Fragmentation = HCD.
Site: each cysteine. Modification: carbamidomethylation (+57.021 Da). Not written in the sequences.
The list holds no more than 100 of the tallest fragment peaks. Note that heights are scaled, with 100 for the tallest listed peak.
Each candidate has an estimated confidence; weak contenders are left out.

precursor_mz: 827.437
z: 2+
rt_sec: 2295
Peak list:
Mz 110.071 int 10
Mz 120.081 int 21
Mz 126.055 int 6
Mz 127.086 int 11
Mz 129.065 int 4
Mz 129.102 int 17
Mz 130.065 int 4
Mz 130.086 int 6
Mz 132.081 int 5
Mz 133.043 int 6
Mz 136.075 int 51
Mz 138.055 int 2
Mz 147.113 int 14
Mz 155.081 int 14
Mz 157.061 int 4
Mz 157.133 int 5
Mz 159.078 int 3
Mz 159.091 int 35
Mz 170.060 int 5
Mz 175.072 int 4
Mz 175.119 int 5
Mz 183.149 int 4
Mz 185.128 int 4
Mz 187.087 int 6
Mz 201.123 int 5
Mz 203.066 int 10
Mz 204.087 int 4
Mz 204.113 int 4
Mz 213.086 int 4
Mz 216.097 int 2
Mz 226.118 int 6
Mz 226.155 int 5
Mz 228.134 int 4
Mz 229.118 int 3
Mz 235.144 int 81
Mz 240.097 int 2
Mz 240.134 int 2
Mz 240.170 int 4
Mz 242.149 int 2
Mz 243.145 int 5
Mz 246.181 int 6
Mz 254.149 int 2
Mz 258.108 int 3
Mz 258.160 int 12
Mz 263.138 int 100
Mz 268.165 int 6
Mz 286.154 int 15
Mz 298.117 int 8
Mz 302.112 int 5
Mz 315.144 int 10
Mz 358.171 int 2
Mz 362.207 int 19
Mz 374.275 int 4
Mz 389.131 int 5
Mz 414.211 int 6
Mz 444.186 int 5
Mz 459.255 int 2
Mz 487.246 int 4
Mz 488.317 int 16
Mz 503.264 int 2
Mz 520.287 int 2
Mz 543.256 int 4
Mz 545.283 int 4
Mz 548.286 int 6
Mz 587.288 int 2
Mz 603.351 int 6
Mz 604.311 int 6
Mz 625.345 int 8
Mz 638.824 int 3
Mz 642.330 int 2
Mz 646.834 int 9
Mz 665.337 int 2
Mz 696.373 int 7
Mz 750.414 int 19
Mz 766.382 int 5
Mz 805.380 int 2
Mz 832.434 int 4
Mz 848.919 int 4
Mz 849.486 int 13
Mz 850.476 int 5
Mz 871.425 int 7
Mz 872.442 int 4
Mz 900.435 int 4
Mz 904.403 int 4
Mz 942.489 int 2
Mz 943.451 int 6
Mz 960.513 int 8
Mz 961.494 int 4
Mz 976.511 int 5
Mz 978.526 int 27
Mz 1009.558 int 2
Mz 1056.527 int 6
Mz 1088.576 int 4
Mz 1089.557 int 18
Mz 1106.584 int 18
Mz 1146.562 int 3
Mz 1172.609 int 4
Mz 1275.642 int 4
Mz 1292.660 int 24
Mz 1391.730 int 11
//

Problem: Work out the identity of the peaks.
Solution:
m/z 120.08: imm(F)
m/z 129.10: y1-H2O
m/z 130.09: y1-NH3
m/z 136.08: imm(Y)
m/z 147.11: y1
m/z 159.09: imm(W)
m/z 201.12: int EV-CO
m/z 229.12: int EV
m/z 235.14: a2
m/z 240.10: int QE-H2O
m/z 243.15: int NK
m/z 246.18: y2
m/z 258.11: int QE
m/z 258.16: int VW-CO
m/z 263.14: b2
m/z 286.15: int VW
m/z 315.14: int WQ
m/z 358.17: int DNK
m/z 362.21: b3
m/z 374.28: y3
m/z 414.21: int VWQ
m/z 444.19: int WQE
m/z 488.32: y4
m/z 520.29: a4
m/z 543.26: int VWQE
m/z 545.28: y9-NH3^2+
m/z 548.29: b4
m/z 603.35: y5
m/z 646.83: y10^2+
m/z 696.37: y11^2+
m/z 750.41: y6
m/z 805.38: b6
m/z 849.49: y7
m/z 960.51: y8-H2O
m/z 961.49: y8-NH3
m/z 978.53: y8
m/z 1088.58: y9-H2O
m/z 1089.56: y9-NH3
m/z 1106.58: y9
m/z 1275.64: y10-NH3
m/z 1292.66: y10
m/z 1391.73: y11

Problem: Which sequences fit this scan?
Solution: {"YVVWQEVFDNKVK": 0.99}

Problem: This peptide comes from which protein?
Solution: Beta-hexosaminidase subunit alpha (HEXA, P06865), residues 370 to 382.

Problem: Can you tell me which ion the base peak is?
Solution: The peak at m/z 263.138 belongs to b2, i.e. the first 2 residues (YV), charge 1+.

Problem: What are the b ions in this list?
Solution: b2, b3, b4 and b6.

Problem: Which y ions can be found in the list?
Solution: y1, y2, y3, y4, y5, y6, y7, y8, y9, y10 and y11.